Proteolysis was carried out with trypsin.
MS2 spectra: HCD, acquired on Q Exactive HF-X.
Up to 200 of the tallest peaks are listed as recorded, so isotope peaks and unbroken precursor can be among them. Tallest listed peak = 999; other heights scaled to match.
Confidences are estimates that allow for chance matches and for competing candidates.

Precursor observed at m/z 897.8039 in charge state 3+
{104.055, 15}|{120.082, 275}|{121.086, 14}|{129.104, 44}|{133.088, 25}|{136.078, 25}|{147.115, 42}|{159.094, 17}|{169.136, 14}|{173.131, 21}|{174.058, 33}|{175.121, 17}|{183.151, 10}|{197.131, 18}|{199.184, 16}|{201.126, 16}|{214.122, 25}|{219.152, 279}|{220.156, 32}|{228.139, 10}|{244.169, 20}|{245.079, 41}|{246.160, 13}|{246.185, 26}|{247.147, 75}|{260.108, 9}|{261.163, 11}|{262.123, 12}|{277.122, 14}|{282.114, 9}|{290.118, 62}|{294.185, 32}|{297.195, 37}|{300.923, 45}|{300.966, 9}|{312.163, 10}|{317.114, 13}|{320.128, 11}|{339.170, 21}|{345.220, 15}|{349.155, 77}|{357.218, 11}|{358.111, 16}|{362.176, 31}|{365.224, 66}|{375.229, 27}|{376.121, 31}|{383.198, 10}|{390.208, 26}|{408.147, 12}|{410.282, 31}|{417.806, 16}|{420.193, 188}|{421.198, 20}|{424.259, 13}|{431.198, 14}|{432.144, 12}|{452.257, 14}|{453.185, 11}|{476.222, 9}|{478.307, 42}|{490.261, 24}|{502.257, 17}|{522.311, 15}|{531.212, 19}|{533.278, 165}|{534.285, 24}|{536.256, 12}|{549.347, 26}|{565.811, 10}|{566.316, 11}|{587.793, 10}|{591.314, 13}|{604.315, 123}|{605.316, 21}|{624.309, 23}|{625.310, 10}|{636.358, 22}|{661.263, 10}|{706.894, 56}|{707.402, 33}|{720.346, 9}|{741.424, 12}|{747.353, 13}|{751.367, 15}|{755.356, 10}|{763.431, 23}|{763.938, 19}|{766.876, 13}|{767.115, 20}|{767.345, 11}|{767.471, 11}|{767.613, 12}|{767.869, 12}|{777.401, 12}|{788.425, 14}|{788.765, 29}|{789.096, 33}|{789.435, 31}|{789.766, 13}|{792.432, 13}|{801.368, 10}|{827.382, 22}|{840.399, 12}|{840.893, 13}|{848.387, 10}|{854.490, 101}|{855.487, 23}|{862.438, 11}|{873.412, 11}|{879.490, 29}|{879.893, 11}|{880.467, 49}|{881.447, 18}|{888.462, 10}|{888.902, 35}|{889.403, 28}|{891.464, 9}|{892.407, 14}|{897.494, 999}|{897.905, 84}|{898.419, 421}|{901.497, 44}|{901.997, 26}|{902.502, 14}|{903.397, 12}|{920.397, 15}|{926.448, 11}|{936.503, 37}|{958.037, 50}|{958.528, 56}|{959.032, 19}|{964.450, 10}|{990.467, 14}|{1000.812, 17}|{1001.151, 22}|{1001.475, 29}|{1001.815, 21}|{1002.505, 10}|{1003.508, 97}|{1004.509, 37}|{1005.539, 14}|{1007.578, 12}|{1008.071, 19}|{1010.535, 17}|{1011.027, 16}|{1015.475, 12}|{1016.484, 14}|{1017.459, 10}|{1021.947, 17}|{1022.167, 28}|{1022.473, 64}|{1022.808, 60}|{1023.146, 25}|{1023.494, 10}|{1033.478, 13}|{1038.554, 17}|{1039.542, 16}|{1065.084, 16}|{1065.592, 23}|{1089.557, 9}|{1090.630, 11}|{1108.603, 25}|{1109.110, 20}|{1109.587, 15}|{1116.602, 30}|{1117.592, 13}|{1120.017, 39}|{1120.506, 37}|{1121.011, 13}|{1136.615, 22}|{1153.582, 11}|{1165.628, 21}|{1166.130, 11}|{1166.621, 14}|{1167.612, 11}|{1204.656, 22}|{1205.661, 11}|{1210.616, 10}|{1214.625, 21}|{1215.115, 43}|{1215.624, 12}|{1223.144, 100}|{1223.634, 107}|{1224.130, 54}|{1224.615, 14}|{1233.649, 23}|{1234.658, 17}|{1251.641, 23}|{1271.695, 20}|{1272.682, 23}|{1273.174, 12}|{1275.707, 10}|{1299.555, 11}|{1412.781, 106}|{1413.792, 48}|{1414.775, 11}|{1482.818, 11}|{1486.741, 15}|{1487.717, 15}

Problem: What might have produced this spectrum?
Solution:
1) FVDNSDVLFEIPAKLPESVTN(+0.98)EVK | 0.98

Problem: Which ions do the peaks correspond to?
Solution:
y1+: 147.115
y2+: 246.185
y3+: 375.229
y4+: 490.261
y7+: 777.401
y9+: 1003.508
y9++: 502.257
y10+: 1116.602
y13+: 1412.781
y13++: 706.894
y14++: 763.431
y16++: 901.497
y17++: 958.037
y18++: 1007.578
y19++: 1065.084
y20++: 1108.603
y21++: 1165.628
y22++: 1223.144
y23++: 1272.682
b2+: 247.147
b3+: 362.176
b4+: 476.222
y1-H2O+: 129.104
y3-H2O+: 357.218
y22-NH3++: 1214.625
b8-NH3+: 873.412
b22-NH3++: 1215.115
a2+: 219.152
int. PAK: 297.195
int. DNS: 317.114
int. LFE: 390.208
int. IPAK: 410.282
int. DNSD: 432.144
immonium F: 120.082
immonium F isotope: 121.086
a2+ isotope: 220.156
y13++ isotope: 707.402
y14++ isotope: 763.938
y16++ isotope: 901.997
y16++ 2nd isotope: 902.502
y9+ isotope: 1004.509
y18++ isotope: 1008.071
y19++ isotope: 1065.592
y20++ isotope: 1109.110
y21++ isotope: 1166.130
b22-NH3++ isotope: 1215.624
y23++ isotope: 1273.174
y13+ isotope: 1413.792

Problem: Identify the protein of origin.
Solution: D-alanine--D-alanine ligase (ddl, A0AB35G139, Leuconostoc gelidum), residues 261 to 284; it is shared, with other genes numbering 1.